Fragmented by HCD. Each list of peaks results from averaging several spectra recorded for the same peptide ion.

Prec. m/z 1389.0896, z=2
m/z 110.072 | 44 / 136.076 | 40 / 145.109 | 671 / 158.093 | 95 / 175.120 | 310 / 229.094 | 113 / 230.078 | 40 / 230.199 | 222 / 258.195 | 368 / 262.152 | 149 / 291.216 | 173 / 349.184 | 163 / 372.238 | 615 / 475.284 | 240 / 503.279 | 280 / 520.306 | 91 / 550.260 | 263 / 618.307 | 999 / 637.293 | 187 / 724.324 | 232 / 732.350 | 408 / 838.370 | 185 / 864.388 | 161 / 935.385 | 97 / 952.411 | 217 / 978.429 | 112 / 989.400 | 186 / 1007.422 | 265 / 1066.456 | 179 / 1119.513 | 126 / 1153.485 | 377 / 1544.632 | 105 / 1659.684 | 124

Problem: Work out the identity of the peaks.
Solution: 175.120 y1 +R, 262.152 y2 +S, 349.184 y3 +S, 550.260 y5 +SN, 637.293 y6 +S, 724.324 y7 +S, 838.370 y8 +N, 952.411 y9 +N, 1066.456 y10 +N, 1153.485 y11 +S, 1544.632 y14 +NNY, 258.195 b1 +[iTRAQ4plex]-I, 372.238 b2 +N, 503.279 b3 +M, 618.307 b4 +D, 732.350 b5 +N, 1119.513 b8 +C[Carbamidomethyl]NI, 158.093 y1-NH3, 935.385 y9-NH3, 989.400 b7-NH3, 230.199 a1, 475.284 a3, 229.094 int(NN), 230.078 int(DN), 136.076 imm. Y, 145.109 intact tag

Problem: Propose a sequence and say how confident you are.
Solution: [iTRAQ4plex]-INMDNC[Carbamidomethyl]NINNNYSNNNSSSNSSR
Confidence in the match: confident